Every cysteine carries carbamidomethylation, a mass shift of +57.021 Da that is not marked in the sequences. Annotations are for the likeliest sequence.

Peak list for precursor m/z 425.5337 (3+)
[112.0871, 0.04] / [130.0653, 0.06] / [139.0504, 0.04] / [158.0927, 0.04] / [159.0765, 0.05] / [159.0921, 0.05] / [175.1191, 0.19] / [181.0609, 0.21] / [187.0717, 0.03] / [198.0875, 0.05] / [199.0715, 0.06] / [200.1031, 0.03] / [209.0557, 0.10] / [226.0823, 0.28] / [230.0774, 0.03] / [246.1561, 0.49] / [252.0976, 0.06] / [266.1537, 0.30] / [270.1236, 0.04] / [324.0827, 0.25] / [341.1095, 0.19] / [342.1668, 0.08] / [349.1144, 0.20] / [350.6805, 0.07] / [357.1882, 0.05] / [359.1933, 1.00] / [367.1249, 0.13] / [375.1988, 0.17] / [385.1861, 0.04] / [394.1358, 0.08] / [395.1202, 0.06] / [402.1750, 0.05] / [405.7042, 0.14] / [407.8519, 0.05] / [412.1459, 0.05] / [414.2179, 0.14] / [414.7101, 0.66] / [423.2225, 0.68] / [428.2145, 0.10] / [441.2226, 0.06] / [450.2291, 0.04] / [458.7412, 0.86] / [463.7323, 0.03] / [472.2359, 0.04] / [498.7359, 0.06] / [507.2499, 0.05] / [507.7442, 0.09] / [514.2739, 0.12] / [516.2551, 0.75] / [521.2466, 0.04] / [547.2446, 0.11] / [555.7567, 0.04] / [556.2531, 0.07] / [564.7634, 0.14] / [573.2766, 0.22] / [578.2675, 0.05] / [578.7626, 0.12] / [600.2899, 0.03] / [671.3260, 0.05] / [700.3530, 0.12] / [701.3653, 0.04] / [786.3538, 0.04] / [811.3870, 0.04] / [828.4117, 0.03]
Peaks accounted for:
mz,ion
175.1191,y1
246.1561,y2
375.1988,y3
266.1537,y4++
359.1933,y5++
423.2225,y6++
458.7412,y7++
516.2551,y8++
573.2766,y9++
158.0927,y1-NH3
357.1882,y3-H2O
514.2739,y4-NH3
700.3530,y5-NH3
350.6805,y5-NH3++
828.4117,y6-NH3
414.2179,y6-H2O++
414.7101,y6-NH3++
450.2291,y7-NH3++
507.2499,y8-H2O++
507.7442,y8-NH3++
564.7634,y9-NH3++
226.0823,b2-H2O
341.1095,b3-H2O
412.1459,b4-H2O
159.0765,internal DA-CO
187.0717,internal DA
200.1031,internal AQ
230.0774,internal ND
600.2899,internal QWRE
112.0871,imm(R-NH3)
159.0921,imm(W)
Sequence: ENDAQWREAR, probability 0.99
Formula: C52H79N19O19 | Theoretical neutral mass: 1273.5800 Da | Mass error: -0.5 ppm | Backbone bonds with an ion: 9 of 9 | Neutral mass: 1273.579 Da | Order not shown by the fragments: none

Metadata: Experimental condition: run type: standard. Fragmentation technique: HCD. Material: synthetic peptides.